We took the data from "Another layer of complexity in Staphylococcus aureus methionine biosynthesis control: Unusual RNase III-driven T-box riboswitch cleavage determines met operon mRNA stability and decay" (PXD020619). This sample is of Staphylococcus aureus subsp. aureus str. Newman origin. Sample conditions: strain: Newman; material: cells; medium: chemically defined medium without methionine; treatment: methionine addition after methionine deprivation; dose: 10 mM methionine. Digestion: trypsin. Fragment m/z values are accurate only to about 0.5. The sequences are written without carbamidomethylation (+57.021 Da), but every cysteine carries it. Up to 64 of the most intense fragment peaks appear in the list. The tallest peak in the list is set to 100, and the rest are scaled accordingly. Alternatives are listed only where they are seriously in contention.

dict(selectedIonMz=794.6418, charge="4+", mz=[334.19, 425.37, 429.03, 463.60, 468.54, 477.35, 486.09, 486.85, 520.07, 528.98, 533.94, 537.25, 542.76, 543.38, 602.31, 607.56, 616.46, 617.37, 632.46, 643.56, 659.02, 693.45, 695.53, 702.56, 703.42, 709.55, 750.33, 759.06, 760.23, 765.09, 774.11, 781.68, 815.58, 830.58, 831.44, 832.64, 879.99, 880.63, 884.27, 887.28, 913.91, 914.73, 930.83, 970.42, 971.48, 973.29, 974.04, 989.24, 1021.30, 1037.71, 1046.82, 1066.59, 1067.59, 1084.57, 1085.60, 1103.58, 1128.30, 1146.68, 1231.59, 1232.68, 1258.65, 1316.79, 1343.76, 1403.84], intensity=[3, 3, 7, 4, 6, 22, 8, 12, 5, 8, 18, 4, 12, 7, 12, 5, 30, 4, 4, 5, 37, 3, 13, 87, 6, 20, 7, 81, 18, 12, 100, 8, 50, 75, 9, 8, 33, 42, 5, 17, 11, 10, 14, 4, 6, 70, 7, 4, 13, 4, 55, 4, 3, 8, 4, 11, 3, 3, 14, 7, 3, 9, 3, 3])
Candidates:
* NNGGGHLN(-17.03)HSLFWELLSPNSEEKGTVVEK (very weak, 20%)
* N(-17.03)NGGGHLNHSLFWELLSPNSEEKGTVVEK (very weak, 10%)
* NN(-17.03)GGGHLNHSLFWELLSPNSEEKGTVVEK (very weak, 10%)
* anything else (weak, 60%)
Fragment assignments for the leading candidate: y6 632.46; y12 1316.79; y12^2 659.02; y13 +S 1403.84; y13^2 702.56; y14^2 +L 759.06; y15^2 +L 815.58; y16^2 +E 879.99; y17^2 +W 973.29; y18^2 +F 1046.82; y20^2 +SL 1146.68; y28^3 1021.30; b6 537.25; b9 +LN(-17.03)H 884.27; b10 +S 971.48; b10^2 486.09; b11 +L 1084.57; b11^2 542.76; b12 +F 1231.59; b12^2 616.46; b13^2 +W 709.55; b14^2 +E 774.11; b15^2 +L 830.58; b16^2 +L 887.28; b17^2 +S 930.83; y18-H2O^2 1037.71; b11-H2O 1066.59; b14-H2O^2 or y20^3 765.09; b11-H2O isotope 1067.59; b11 isotope 1085.60; b12 isotope 1232.68